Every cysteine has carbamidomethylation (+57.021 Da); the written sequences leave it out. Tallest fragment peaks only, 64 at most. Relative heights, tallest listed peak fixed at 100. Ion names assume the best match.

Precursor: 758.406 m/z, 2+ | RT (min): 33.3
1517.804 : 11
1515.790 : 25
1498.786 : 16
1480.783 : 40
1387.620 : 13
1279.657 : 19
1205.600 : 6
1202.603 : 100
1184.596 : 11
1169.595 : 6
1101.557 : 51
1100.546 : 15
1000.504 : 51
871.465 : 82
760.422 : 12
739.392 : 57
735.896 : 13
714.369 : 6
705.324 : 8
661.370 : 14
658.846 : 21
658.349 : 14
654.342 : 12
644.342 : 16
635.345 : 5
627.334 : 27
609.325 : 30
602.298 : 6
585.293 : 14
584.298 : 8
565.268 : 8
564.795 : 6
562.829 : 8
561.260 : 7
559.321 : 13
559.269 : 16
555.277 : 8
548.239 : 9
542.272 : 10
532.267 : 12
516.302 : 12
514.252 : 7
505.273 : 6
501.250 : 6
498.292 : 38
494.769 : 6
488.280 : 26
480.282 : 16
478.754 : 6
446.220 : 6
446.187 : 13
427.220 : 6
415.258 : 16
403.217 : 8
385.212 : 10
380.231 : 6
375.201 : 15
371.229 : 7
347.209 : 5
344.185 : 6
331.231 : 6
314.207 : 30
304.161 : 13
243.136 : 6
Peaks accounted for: 304.161 -> y2, 375.201 -> y3, 488.280 -> y4, 559.321 -> y5, 871.465 -> y8, 1000.504 -> y9, 1101.557 -> y10, 1202.603 -> y11, 658.349 -> y12++, 314.207 -> b3, 415.258 -> b4, 516.302 -> b5, 542.272 -> y10-H2O++, 1184.596 -> y11-H2O, 498.292 -> b5-H2O, 627.334 -> b6-H2O, 385.212 -> int. ALAE, 446.187 -> int. TTEN, 658.846 -> y12++ isotope
Potential peptides:
- SLITTENPTALAER [very high, 99%]
Theoretical neutral mass: 1514.7940 Da; Backbone bonds with an ion: 9 of 13; Measured neutral mass: 1514.797 Da

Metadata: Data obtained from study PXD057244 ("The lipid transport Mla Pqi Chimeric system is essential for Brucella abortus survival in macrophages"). Organism of origin: Brucella abortus. Sample conditions: material: cell lysate; extract: Strep-tag affinity pull-down of MpcA (MagStrep XT beads). Proteins were digested with trypsin. Source instrument: timsTOF Pro.